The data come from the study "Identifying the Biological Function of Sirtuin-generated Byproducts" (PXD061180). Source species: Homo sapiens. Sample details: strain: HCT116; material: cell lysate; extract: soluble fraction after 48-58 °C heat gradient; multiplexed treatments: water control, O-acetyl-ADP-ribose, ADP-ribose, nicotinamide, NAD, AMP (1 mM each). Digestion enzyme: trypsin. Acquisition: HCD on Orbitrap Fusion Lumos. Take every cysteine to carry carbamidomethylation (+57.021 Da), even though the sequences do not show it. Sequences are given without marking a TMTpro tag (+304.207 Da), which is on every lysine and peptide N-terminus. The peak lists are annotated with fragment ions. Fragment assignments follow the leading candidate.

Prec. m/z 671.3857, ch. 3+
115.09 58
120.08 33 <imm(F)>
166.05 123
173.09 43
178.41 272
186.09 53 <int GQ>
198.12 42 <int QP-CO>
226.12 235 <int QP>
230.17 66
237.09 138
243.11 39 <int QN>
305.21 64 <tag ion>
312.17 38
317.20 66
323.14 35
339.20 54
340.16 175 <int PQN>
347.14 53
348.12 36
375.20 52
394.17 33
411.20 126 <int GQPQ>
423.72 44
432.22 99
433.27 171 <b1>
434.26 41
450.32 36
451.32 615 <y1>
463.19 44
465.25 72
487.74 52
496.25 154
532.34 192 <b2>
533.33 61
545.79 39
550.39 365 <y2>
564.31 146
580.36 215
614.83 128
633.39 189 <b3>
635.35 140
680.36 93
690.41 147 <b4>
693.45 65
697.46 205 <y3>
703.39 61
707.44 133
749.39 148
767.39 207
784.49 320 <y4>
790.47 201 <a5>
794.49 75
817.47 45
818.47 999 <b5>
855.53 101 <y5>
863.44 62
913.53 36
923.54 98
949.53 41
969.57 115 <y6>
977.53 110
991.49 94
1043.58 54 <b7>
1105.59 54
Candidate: QVTGQPQNASFVK
Est. probability: 0.99
Modified residues: only the fixed ones
Calculated mass: 2011.1348 Da
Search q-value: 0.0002
Protein match: Torsin-1A-interacting protein 1 (TOR1AIP1, Q5JTV8)
Residues: 322-334
Organism: Homo sapiens
Measured neutral mass: 2011.135 Da